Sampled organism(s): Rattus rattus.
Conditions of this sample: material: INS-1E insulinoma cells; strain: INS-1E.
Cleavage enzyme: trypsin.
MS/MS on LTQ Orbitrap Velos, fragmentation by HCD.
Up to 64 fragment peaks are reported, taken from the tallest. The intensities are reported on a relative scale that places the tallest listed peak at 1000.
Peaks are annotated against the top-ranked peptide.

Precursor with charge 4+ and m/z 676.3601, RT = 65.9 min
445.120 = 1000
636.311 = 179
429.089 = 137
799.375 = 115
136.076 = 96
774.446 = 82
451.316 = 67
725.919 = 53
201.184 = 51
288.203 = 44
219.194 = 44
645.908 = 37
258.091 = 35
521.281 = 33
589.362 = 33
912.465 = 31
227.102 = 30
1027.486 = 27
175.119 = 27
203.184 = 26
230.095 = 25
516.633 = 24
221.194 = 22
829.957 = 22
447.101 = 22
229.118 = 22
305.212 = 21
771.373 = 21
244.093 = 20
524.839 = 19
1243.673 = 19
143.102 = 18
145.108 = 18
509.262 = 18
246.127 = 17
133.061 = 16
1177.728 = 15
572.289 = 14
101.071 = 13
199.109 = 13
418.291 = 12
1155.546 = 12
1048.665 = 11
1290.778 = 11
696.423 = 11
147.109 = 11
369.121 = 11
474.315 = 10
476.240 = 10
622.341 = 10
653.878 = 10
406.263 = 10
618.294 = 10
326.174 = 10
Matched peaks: 451.316 [y(1) +K[+304.2054]]; 474.315 [y(5)^2]; 1048.665 [y(6) +T]; 524.839 [y(6)^2]; 1177.728 [y(7) +E]; 589.362 [y(7)^2]; 1290.778 [y(8) +L]; 645.908 [y(8)^2]; 725.919 [y(9)^2 +C[+57.0215]]; 774.446 [y(10)^2 +P]; 516.633 [y(10)^3]; 406.263 [b(1) +[+304.2054]-T]; 521.281 [b(2) +D]; 636.311 [b(3) +D]; 799.375 [b(4) +Y]; 912.465 [b(5) +L]; 1027.486 [b(6) +D]; 1155.546 [b(7) +Q]; 829.957 [y(11)-17^2]; 618.294 [b(3)-18]; 771.373 [a(4)]; 101.071 [imm Q]; 136.076 [imm Y]; 305.212 [cleaved tag]
What it could be:
  [+304.2054]-TDDYLDQPC[+57.0215]LETINRIK[+304.2054], almost certain
Mods: an iTRAQ 8-plex tag on the N-terminus, carbamidomethylation on C9 and an iTRAQ 8-plex tag on K17
Elemental formula: C103[13C]14H192N30[15N]2O38S
Calculated monoisotopic mass: 2701.4206 Da
Precursor mass error: -3.5 ppm
From protein: Rab GDP dissociation inhibitor alpha (Gdi1, P50398)
Residues: 194-210
Observed mass: 2701.411 Da